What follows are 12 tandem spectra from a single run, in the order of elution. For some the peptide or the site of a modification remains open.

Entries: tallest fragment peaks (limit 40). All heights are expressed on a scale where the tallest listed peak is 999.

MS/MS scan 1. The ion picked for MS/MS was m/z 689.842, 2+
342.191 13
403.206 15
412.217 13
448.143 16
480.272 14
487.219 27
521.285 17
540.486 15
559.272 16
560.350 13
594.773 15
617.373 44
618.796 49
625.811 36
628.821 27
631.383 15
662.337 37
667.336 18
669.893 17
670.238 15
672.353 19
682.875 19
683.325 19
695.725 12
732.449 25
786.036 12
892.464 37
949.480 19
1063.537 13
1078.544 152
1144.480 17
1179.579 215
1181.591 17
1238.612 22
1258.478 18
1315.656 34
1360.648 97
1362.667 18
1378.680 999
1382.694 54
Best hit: (cam)-AATGEC(cam)TATVGKR, about even
Ions assigned:
mz,ion
560.350,y5
631.383,y6
732.449,y7
892.464,y8
1078.544,y10
1179.579,y11
625.811,y12^2
487.219,b5
1378.680,parent

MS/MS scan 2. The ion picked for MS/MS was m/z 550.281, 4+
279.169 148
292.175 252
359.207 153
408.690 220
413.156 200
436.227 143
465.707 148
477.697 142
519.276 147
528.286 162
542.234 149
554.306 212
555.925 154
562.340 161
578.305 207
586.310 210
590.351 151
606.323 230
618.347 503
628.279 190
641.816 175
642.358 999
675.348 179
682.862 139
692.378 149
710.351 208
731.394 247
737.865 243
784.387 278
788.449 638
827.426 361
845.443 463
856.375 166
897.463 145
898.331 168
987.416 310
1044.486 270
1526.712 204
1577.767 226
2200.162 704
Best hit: HKVYAC(cam)EVTH(cam)QGLSSPVTK, less likely; else (cam)-HKVYAC(cam)EVTHQGLSSPVTK, less likely; else H(cam)KVYAC(cam)EVTHQGLSSPVTK, less likely; else HK(cam)VYAC(cam)EVTHQGLSSPVTK, less likely
The peaks do not settle the modification site.
Ions assigned, taking the likeliest candidate:
mz,ion
618.347,y6
788.449,y8
606.323,y11^2
528.286,b4
641.816,b10^2

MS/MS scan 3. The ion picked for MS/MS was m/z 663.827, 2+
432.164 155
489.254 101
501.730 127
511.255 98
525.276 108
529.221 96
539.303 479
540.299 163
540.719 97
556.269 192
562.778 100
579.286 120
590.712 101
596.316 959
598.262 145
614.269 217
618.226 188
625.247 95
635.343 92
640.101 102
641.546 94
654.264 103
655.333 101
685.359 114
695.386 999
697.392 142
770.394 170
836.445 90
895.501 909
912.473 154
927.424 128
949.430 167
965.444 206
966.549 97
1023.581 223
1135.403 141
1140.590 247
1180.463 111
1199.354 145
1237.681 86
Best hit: GMDGASIVGPP(ox)GPR, less likely
Ions assigned:
mz,ion
539.303,y5
596.316,y6
695.386,y7
895.501,y9
966.549,y10
579.286,y6-NH3
614.269,b7-H2O

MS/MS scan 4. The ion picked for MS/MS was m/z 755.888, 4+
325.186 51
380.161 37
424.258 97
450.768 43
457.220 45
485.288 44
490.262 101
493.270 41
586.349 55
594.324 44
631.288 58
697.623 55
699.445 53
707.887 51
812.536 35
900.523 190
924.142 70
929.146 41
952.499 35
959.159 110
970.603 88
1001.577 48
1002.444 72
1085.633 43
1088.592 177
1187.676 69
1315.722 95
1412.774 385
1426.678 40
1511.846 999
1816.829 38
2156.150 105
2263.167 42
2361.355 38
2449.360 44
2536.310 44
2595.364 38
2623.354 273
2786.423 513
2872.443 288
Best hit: FSYSSGHVHLSSENKFQN(deam)SAILTIQPK, more likely than not; else FSYSSGHVHLSSENKFQNSAILTIQPK isolated at M+1, less likely
Either deamidation, or the instrument picked a heavier isotope.
Ions assigned, taking the likeliest candidate:
mz,ion
586.349,y5
699.445,y6
812.536,y7
970.603,y9
1085.633,y10
2156.150,y19
2536.310,y23
2623.354,y24
2786.423,y25
1002.444,b9
380.161,b3-H2O

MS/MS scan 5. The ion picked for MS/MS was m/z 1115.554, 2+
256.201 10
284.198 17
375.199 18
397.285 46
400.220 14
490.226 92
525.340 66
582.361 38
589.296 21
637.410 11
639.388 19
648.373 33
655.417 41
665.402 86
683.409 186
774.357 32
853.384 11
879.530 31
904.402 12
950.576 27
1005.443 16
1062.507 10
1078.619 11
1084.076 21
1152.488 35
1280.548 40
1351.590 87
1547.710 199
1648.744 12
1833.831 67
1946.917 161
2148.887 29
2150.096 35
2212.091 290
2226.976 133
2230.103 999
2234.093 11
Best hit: (cam)-ILLQGTPVAQM(ox)TEDAVDAER, more likely than not
Ions assigned:
mz,ion
375.199,y3
490.226,y4
589.296,y5
904.402,y8
1005.443,y9
1152.488,y10
1280.548,y11
1351.590,y12
1547.710,y14
774.357,y14^2
1648.744,y15
853.384,y16^2
1833.831,y17
1946.917,y18
284.198,b2
397.285,b3
525.340,b4
582.361,b5
683.409,b6
879.530,b8
950.576,b9
1078.619,b10
665.402,b6-H2O
256.201,a2
655.417,a6
2230.103,parent
400.220,internal LQGT

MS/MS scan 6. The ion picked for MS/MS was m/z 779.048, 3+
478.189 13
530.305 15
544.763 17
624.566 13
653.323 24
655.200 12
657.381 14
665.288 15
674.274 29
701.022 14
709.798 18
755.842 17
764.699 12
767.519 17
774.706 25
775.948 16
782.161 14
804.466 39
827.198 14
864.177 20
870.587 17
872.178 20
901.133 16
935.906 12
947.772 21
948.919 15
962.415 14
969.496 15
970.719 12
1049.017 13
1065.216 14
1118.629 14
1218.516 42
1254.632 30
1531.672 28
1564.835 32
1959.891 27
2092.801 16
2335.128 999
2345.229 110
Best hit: KGDT(-h2o)FSC(cam)M(ox)VGHEALPLAFTQK, less likely; else KGDTFS(-h2o)C(cam)M(ox)VGHEALPLAFTQK, less likely; else KGD(-h2o)TFSC(cam)M(ox)VGHEALPLAFTQK, less likely
The peaks do not settle the modification site.
Ions assigned, taking the likeliest candidate:
mz,ion
804.466,y7
1218.516,b11
674.274,b12^2
709.798,b13^2
1531.672,b14
1959.891,b18
2335.128,parent

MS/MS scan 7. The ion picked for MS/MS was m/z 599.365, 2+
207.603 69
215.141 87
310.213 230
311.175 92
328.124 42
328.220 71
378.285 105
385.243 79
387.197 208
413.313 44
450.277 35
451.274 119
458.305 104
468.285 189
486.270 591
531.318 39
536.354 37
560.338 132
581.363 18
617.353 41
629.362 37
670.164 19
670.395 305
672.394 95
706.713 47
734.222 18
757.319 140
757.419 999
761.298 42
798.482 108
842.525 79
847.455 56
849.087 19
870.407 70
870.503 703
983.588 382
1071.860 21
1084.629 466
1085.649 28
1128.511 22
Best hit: ITLLSALVET(-h2o)R, about even; else ITLLSALVE(-h2o)TR, less likely
The peaks do not settle the modification site.
Ions assigned, taking the likeliest candidate:
mz,ion
387.197,y3
486.270,y4
670.395,y6
757.419,y7
870.503,y8
983.588,y9
1084.629,y10
215.141,b2
328.220,b3
310.213,b3-H2O
581.363,b6-H2O
385.243,internal LLSA

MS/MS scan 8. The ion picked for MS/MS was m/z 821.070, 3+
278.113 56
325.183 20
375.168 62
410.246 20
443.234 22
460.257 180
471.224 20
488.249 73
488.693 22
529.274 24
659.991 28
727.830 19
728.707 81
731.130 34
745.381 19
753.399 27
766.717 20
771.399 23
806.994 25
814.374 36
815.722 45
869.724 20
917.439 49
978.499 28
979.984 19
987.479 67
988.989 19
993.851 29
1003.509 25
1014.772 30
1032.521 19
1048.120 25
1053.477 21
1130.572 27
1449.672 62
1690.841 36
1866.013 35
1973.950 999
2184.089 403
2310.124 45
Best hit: YNPIPSVQLM(ox)GN(deam)GFHFLAGEPR, highly likely
Ions assigned:
mz,ion
529.274,y5
1130.572,y10
1973.950,y18
987.479,y18^2
2184.089,y20
766.717,y21^3
278.113,b2
375.168,b3
488.249,b4
771.399,b7
471.224,b4-NH3
753.399,b7-H2O
460.257,a4

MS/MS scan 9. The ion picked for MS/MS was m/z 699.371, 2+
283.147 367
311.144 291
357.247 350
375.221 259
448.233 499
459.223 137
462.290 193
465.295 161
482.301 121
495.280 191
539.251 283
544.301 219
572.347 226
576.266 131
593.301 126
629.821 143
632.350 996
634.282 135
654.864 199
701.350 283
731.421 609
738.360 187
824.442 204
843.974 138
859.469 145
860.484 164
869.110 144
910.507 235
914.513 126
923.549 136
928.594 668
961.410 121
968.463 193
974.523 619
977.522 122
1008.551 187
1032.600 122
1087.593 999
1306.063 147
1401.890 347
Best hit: FYLDQVALSWR, highly likely
Ions assigned:
mz,ion
448.233,y3
632.350,y5
731.421,y6
859.469,y7
974.523,y8
1087.593,y9
544.301,y9^2
311.144,b2
539.251,b4
283.147,a2

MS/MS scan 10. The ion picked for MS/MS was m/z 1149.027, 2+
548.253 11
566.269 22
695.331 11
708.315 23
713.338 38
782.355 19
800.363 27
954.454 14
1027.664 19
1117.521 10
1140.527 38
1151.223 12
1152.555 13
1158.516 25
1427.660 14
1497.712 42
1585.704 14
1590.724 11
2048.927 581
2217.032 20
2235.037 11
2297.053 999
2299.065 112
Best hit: TFP(ox)GFFSPM(ox)LGEFVSETESR, less likely; else TFP(ox)GFFSP(ox)MLGEFVSETESR, less likely
The peaks do not settle the modification site.
Ions assigned, taking the likeliest candidate:
mz,ion
708.315,y6
954.454,y8
1140.527,y10
1497.712,y13
2048.927,y18
566.269,b5
713.338,b6
800.363,b7
548.253,b5-H2O
695.331,b6-H2O
782.355,b7-H2O
2297.053,parent

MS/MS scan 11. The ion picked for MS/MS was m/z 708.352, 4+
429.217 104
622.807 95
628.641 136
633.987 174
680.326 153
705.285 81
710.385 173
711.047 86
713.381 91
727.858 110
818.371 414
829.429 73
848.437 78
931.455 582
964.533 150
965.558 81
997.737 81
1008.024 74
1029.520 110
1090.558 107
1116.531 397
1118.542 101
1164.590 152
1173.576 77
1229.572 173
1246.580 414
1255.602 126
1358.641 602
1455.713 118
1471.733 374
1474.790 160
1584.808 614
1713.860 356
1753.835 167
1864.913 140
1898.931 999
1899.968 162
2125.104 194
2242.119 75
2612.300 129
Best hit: SMGGKEDLIWELLNQAQEH(cam)FGKDK, less likely; else SMGGKEDLIWELLNQAQEHFGK(cam)DK, less likely; else SMGGKEDLIWELLNQAQE(cam)HFGKDK, less likely
The peaks do not settle the modification site.
Ions assigned, taking the likeliest candidate:
mz,ion
1116.531,y9
622.807,y10^2
1358.641,y11
1471.733,y12
1584.808,y13
1713.860,y14
1899.968,y15
633.987,y15^3
2612.300,y22
705.285,b7
818.371,b8
931.455,b9
1246.580,b11
680.326,b12^2
848.437,y14-H2O^2
1229.572,b11-NH3
1455.713,b13-NH3
727.858,b13-H2O^2

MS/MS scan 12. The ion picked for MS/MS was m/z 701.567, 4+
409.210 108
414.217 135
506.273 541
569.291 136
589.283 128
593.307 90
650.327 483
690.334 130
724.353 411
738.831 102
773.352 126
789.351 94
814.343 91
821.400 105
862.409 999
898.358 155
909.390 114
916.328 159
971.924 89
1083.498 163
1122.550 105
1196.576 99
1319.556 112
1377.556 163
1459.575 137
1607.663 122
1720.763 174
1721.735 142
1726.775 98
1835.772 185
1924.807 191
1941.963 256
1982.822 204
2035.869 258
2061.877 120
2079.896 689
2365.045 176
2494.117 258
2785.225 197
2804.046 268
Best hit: no reliable match

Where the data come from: The origin of the sample is Homo sapiens. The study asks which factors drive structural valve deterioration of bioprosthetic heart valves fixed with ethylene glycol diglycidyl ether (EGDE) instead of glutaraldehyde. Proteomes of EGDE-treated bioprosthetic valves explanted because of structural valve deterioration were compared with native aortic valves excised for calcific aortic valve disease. Proteins were cut into peptides with trypsin. MS used: maXis.